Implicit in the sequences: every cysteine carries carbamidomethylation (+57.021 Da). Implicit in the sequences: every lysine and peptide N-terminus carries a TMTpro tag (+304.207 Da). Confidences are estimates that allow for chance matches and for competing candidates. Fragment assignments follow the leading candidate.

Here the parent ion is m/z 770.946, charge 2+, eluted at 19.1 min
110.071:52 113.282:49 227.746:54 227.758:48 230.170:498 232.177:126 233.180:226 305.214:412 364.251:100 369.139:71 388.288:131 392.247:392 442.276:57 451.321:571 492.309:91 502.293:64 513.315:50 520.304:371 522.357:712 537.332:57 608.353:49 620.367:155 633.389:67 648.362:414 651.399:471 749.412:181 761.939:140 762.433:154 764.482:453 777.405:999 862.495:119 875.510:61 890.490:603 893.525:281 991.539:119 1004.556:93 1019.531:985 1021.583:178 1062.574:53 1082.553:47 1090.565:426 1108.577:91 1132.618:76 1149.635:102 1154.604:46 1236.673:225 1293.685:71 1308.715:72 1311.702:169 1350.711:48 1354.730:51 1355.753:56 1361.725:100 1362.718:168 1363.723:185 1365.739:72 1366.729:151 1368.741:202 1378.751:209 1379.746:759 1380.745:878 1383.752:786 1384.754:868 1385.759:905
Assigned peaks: y1 +K 451.321; y2 +A 522.357; y3 +E 651.399; y4 +L 764.482; y5 +E 893.525; y6 +Q 1021.583; y7 +Q 1149.635; b1 +S 392.247; b2 +Q 520.304; b3 +Q 648.362; b4 +E 777.405; b5 +L 890.490; b6 +E 1019.531; b7 +A 1090.565; y3-18 633.389; y5-18 875.510; y6-17 1004.556; y7-17 1132.618; b2-18 502.293; a1 364.251; a2 492.309; a3 620.367; a4 749.412; a5 862.495; a6 991.539; a7 1062.574; precursor-18^2 761.939; precursor-17^2 762.433; tag ion 305.214
Best match: SQQELEAK [0.99]
Matched intensity: 54%
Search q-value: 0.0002
Protein: Cytoskeleton-associated protein 5 (CKAP5, Q14008)
Protein's organism: Homo sapiens
Residues whose order the peaks leave open: none

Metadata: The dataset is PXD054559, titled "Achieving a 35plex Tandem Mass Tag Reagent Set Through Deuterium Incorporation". Taxon: Homo sapiens. Sample conditions: material: cells. Peptides were generated by digestion with trypsin. Dissociation method: HCD.